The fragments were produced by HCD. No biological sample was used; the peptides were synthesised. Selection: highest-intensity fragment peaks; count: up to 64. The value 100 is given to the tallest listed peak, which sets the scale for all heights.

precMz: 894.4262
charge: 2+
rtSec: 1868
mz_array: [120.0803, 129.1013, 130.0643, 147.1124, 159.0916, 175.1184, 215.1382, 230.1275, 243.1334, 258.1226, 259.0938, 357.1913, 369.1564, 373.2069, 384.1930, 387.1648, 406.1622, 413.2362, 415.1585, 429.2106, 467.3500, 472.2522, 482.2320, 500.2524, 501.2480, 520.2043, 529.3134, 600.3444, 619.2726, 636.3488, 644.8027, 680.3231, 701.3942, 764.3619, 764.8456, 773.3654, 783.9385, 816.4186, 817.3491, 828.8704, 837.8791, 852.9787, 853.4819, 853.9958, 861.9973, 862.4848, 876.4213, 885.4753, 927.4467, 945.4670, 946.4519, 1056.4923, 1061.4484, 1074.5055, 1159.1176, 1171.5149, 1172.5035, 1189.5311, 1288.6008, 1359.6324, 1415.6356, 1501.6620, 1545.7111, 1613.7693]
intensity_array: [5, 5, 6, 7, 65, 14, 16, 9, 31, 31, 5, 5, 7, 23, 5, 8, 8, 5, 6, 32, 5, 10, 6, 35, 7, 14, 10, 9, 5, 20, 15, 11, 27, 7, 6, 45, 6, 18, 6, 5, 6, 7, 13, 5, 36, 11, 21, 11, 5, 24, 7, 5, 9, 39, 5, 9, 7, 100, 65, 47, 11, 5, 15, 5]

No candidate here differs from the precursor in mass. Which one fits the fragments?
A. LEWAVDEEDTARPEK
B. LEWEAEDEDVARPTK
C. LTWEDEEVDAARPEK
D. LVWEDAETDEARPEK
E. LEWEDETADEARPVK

Answer: A, LEWAVDEEDTARPEK. b and y ions matched: 20 for A, 8 for B, 8 for C, 8 for D and 9 for E.

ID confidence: 0.99
Matched peaks:
ion	m/z
y1	147.11
y3	373.21
y4	529.31
y5	600.34
y6	701.39
y7	816.42
y8	945.47
y9	1074.51
y10	1189.53
y11	1288.60
y11++	644.80
y12	1359.63
y12++	680.32
y13	1545.71
y13++	773.37
y14++	837.88
b2	243.13
b3	429.21
b4	500.25
b12	1415.64
y1-H2O	129.10
y8-H2O	927.45
y9-H2O	1056.49
y10-H2O	1171.51
y10-NH3	1172.50
y13-H2O++	764.36
y13-NH3++	764.85
y14-H2O++	828.87
b4-H2O	482.23
a2	215.14
a4	472.25
int. WA-CO	230.13
int. WA	258.12
int. EE	259.09
int. WAV	357.19
int. EWA-H2O	369.16
int. EWA	387.16
immonium W	159.09